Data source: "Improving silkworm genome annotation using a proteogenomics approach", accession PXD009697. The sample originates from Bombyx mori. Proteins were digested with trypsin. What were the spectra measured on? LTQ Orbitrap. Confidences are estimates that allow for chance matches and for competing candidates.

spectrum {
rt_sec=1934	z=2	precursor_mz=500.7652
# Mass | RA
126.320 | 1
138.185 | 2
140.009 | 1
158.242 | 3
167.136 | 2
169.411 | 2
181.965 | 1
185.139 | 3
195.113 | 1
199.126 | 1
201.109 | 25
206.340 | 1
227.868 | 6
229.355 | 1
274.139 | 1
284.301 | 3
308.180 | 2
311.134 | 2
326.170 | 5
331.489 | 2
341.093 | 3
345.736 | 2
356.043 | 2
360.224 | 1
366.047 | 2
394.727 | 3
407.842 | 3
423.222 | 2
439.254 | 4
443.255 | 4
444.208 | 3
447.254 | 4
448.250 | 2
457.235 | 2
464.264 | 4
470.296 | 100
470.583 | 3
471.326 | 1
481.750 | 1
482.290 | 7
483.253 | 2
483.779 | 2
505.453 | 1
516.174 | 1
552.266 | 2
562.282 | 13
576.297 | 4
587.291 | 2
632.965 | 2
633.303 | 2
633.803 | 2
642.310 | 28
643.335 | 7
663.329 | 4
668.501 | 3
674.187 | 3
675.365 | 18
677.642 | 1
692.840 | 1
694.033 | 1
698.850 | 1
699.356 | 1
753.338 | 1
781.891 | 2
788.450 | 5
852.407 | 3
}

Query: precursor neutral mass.
Applying (m/z − 1.00728) × 2 yields 999.516 Da.

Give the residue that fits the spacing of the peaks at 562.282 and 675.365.
It works out to 113.083, which fits leucine or isoleucine (L/I) (residue mass 113.084).

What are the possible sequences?
N[Deamidated]PILNDVSK [probable, 95%]

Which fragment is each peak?
326.170 = b3 | 394.727 = y7++ | 439.254 = b4 | 443.255 = y8++ | 562.282 = y5 | 675.365 = y6 | 788.450 = y7

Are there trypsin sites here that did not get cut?
Count: 0.

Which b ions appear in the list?
b3 and b4.

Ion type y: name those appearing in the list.
y5, y6, y7 and y8.